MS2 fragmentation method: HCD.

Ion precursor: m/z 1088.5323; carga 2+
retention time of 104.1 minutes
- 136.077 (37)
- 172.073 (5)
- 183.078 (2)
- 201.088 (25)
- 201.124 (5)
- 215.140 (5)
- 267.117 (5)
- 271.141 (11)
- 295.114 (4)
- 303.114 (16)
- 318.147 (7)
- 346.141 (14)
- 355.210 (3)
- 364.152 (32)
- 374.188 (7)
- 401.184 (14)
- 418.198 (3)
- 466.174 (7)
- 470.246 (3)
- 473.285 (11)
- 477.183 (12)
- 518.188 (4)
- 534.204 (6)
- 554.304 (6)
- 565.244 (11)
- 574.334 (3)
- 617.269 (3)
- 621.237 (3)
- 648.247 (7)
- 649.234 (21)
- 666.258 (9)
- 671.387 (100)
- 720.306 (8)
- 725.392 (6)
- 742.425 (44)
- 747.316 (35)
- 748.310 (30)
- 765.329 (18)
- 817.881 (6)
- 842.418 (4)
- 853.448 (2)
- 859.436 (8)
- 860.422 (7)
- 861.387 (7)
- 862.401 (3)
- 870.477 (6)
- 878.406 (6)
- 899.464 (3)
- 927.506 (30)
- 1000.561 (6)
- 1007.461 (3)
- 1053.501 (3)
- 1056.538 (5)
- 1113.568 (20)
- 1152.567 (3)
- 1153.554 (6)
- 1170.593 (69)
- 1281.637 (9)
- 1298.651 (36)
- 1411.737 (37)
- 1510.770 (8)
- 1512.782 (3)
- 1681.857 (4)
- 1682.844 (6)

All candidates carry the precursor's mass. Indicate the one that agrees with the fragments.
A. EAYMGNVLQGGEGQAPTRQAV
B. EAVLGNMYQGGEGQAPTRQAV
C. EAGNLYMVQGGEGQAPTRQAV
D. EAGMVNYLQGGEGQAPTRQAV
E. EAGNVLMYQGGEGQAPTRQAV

Answer: A
Ion types: b and y; matched: 16 for A, 12 for B, 12 for C, 14 for D and 12 for E.

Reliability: 99%
Ions assigned: 671.387 = y6, 1170.593 = y12, 742.425 = y7, 1411.737 = y14, 136.077 = immonium Y, 1298.651 = y13, 747.316 = b7-H2O, 364.152 = b3, 927.506 = y9, 201.088 = b2, 649.234 = b6-NH3, 1113.568 = y11, 765.329 = b7, 303.114 = int MGN, 346.141 = b3-H2O, 477.183 = b4-H2O, 473.285 = y4, 271.141 = int GNV, 666.258 = b6, 648.247 = b6-H2O, 466.174 = int YMGN, 861.387 = b8-NH3, 554.304 = int PTRQA, 870.477 = y8, 878.406 = b8, 725.392 = y7-NH3, 534.204 = b5-H2O, 267.117 = int YM-CO, 172.073 = int GN, 295.114 = int YM, 1681.857 = y17, 574.334 = y5, 355.210 = int PTR, 183.078 = b2-H2O